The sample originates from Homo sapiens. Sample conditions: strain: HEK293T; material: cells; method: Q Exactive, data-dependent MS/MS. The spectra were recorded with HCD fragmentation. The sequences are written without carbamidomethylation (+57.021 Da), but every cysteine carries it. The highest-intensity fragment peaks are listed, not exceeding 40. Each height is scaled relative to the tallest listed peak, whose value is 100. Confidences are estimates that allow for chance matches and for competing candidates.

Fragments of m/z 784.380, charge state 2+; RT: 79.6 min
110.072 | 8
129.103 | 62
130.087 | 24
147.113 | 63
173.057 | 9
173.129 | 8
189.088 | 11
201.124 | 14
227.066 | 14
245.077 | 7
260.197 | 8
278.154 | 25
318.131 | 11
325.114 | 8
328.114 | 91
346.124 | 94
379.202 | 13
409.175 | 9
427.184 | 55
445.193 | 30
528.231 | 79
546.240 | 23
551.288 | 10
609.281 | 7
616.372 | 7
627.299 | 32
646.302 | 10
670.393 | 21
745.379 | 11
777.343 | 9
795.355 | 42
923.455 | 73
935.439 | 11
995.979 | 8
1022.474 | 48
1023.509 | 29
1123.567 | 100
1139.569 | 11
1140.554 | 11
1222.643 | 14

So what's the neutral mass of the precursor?
It comes to 1566.745 Da, via (m/z − 1.00728) × 2.

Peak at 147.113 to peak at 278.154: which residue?
The spacing of 131.041 matches methionine (M), whose residue mass is 131.040.

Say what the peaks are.
147.113 is y1 | 278.154 is y2 | 379.202 is y3 | 551.288 is y5 | 795.355 is y7 | 923.455 is y8 | 1123.567 is y10 | 1222.643 is y11 | 245.077 is b2 | 346.124 is b3 | 445.193 is b4 | 546.240 is b5 | 129.103 is y1-18 | 130.087 is y1-17 | 777.343 is y7-18 | 227.066 is b2-18 | 328.114 is b3-18 | 427.184 is b4-18 | 528.231 is b5-18 | 627.299 is b6-18 | 318.131 is a3 | 173.129 is internal TV-28 | 201.124 is internal TV

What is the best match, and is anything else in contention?
1) (ac)-SDTVTVKDETATMK, 0.99

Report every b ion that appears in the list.
b2, b3, b4 and b5.

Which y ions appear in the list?
y1, y2, y3, y5, y7, y8, y10 and y11.

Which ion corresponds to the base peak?
You are looking at y10 at m/z 1123.567, which corresponds to the last 10 residues (TVKDETATMK), charge 1+.